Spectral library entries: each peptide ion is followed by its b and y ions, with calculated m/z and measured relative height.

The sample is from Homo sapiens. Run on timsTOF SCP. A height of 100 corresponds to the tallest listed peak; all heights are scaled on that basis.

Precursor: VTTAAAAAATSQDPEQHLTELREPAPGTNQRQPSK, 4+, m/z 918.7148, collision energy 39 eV
- 882.432;100 (b18(2+))
- 444.245;76 (b5)
- 373.208;70 (b4)
- 515.282;65 (b6)
- 640.839;65 (y12(2+))
- 829.441;64 (b10)
- 657.357;56 (b8)
- 586.320;39 (b7)
- 302.171;34 (b3)
- 728.394;31 (b9)

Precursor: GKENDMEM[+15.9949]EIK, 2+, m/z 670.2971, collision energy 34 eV
- 536.275;100 (y4)
- 315.166;86 (b3)
- 429.209;85 (b4)
- 389.239;74 (y3)
- 675.277;59 (b6)
- 665.317;53 (y5)
- 1025.428;48 (y8)
- 1154.470;45 (y9)
- 911.385;39 (y7)
- 796.358;21 (y6)
- 544.236;17 (b5)

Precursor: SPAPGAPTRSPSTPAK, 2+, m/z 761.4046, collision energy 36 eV
- 315.203;100 (y3)
- 410.203;73 (b5)
- 481.241;67 (b6)
- 503.282;55 (y5)
- 1207.607;42 (b13)
- 1112.606;37 (y11)
- 600.335;35 (y6)
- 1169.627;25 (y12)
- 1041.569;23 (y10)
- 1266.680;14 (y13)

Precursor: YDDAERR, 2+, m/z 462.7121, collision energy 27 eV
- 331.220;100 (y2)
- 394.124;69 (b3)
- 460.263;41 (y3)
- 646.327;38 (y5)
- 761.354;34 (y6)
- 465.162;33 (b4)
- 531.300;29 (y4)
- 279.098;16 (b2)
- 750.305;15 (b6)

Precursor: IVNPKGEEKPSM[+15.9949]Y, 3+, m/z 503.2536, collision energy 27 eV
- 648.300;100 (y11(2+))
- 591.279;99 (y10(2+))
- 513.201;74 (y4)
- 697.835;67 (y12(2+))
- 329.117;57 (y2)
- 641.296;56 (y5)
- 770.339;55 (y6)
- 450.194;52 (y7(2+))
- 542.753;49 (y9(2+))
- 867.457;31 (b8)
- 956.403;30 (y8)